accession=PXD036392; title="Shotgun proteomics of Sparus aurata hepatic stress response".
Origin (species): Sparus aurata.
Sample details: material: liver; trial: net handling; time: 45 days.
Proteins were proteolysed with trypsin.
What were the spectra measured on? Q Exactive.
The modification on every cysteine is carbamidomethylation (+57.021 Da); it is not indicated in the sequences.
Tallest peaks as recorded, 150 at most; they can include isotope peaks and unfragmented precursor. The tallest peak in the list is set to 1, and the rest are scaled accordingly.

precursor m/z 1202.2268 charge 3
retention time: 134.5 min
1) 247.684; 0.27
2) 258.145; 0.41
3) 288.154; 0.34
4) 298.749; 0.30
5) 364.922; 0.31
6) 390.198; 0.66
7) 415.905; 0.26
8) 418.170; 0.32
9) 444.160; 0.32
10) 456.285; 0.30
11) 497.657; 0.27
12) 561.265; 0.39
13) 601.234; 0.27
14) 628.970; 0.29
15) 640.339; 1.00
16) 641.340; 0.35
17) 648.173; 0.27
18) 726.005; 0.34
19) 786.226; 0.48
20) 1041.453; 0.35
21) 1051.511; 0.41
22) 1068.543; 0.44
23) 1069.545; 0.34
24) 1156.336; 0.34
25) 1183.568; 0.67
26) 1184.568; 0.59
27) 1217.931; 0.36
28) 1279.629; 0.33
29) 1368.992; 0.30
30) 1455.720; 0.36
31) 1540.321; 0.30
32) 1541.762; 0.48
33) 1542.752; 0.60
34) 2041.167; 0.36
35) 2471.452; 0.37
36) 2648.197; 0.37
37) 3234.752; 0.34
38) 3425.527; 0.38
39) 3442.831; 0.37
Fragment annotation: 390.198 y3 +NEK | 640.339 y5 +HL | 1068.543 y9 | 1183.568 y10 +D | 1541.762 y14 | 1051.511 y20²⁺ | 288.154 b3 +TVS | 1041.453 b12 | 258.145 y2-H2O | 1279.629 y11-NH3 | 561.265 b6-H2O | 641.340 y5 isotope | 1069.545 y9 isotope | 1184.568 y10 isotope | 1542.752 y14 isotope
Candidates, best first:
1) TVSSGFGGGSGFGGGSGFGGGFELSSALDQSNVHLNEK (prob. 0.60)